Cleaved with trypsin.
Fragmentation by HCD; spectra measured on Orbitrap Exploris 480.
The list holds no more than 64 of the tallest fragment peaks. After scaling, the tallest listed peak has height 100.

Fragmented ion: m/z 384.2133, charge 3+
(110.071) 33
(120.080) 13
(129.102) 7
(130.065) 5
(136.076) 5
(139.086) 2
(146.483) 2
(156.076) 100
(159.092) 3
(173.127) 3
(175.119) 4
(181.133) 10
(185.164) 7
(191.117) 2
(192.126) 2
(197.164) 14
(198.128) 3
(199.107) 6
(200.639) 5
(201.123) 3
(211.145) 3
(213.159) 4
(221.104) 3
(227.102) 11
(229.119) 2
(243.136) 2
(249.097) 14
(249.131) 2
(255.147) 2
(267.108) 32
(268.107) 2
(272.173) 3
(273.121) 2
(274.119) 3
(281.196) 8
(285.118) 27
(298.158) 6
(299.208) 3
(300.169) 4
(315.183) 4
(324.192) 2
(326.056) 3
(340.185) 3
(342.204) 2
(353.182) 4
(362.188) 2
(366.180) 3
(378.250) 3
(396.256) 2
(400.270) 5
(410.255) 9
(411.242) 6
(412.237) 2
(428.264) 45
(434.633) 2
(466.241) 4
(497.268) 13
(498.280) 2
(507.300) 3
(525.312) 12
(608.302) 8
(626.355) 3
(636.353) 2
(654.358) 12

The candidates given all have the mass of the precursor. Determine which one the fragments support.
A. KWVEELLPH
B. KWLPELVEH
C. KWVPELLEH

It's B: KWLPELVEH.

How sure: 99%
Fragment annotation: 110.071 -> imm. H, 156.076 -> y1, 159.092 -> imm. W, 185.164 -> int. LV-CO, 199.107 -> int. PE-CO, 201.123 -> int. VE-CO, 211.145 -> int. LP, 213.159 -> int. LV, 227.102 -> int. PE, 229.119 -> int. VE, 267.108 -> y2-H2O, 272.173 -> int. WL-CO, 285.118 -> y2, 300.169 -> int. WL, 315.183 -> b2, 324.192 -> int. ELV-H2O, 340.185 -> int. LPE, 342.204 -> int. ELV, 353.182 -> y6-H2O^2, 362.188 -> y6^2, 366.180 -> y3-H2O, 400.270 -> a3, 410.255 -> b3-H2O, 428.264 -> b3, 497.268 -> y4, 498.280 -> b8^2, 525.312 -> b4, 608.302 -> y5-H2O, 636.353 -> b5-H2O, 654.358 -> b5